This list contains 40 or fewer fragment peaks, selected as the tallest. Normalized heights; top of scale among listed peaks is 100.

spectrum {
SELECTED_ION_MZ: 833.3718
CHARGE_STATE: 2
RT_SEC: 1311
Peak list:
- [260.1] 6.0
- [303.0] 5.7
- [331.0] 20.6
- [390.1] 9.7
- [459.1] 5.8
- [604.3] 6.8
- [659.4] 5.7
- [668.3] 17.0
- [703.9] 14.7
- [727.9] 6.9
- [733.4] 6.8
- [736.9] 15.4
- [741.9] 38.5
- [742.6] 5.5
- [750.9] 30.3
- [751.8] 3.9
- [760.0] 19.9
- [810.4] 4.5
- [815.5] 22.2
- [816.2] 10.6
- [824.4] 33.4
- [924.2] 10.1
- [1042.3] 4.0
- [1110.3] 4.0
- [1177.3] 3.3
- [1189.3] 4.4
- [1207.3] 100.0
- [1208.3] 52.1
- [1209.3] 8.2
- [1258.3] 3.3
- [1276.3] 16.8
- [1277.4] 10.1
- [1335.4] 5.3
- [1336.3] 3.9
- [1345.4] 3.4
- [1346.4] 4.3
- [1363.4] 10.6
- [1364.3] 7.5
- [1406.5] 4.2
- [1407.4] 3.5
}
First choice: C[Carbamidomethyl]VAKPGESC[Carbamidomethyl]STVSHF (confident, 99%)
Modifications: carbamidomethylation on C1 and carbamidomethylation on C9
Molecular formula: C69H108N20O24S2
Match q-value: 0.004
Residues the ladder does not order: C1-V2, G6-E7, S8-T11
Ions assigned: b2+ (260.1); b3+ (331.0); y3+ (390.1); b4+ (459.1); y11++ (604.3); y12++ (668.3); y13++ (703.9); b7+ or b14-H2O++ (741.9); b14++ (750.9); prec-H2O++ (824.4); y8+ (924.2); y10+ (1110.3); b11+ (1177.3); y11-H2O+ (1189.3); y11+ (1207.3); y11+ 13C (1208.3); b12-H2O+ (1258.3); b12+ (1276.3); b12+ 13C (1277.4); b13-H2O+ (1345.4); b13-NH3+ (1346.4); b13+ (1363.4); b13+ 13C (1364.3); y13+ (1406.5); y13+ 13C (1407.4)

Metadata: Origin (species): Mus musculus. Sample conditions: strain: CD-1; material: seminal vesicle; health: orchidectomized; treatment: vehicle (corn oil); time: 5 days daily injection, 24 h after last dose. Peptides were generated by digestion with trypsin. Acquired on LTQ Orbitrap Velos. The fragment scans are low resolution (about ±0.5 m/z).